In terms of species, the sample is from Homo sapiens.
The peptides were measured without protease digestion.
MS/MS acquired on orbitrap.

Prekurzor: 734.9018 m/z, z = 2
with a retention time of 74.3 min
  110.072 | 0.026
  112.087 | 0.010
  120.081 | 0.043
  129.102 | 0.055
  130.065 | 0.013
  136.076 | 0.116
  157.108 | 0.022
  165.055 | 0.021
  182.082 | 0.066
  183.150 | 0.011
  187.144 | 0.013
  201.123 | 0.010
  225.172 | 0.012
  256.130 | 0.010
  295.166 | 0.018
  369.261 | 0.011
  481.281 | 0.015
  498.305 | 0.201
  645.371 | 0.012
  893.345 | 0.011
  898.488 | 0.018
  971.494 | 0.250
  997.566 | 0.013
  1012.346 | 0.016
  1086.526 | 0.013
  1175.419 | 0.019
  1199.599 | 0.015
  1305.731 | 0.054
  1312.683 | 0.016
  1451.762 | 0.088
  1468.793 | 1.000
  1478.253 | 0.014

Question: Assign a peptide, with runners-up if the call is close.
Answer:
#1 RLLDFNRVSSVY (very strong)

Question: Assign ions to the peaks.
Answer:
| m/z | ion |
|---|---|
| 182.082 | y1 |
| 971.494 | y8 |
| 1086.526 | y9 |
| 1199.599 | y10 |
| 1312.683 | y11 |
| 498.305 | b4 |
| 645.371 | b5 |
| 481.281 | b4-NH3 |
| 898.488 | b7-NH3 |
| 997.566 | b8-NH3 |
| 1468.793 | prec |
| 112.087 | immonium R-NH3 |
| 120.081 | immonium F |
| 136.076 | immonium Y |

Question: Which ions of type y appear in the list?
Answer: y1, y8, y9, y10 and y11.

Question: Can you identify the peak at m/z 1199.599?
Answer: You are looking at y10 at m/z 1199.599, which corresponds to the last 10 residues (LDFNRVSSVY), charge 1+.

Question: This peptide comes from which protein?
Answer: Uncharacterized protein KIAA0232 (KIAA0232, Q92628), residues 1330 to 1341.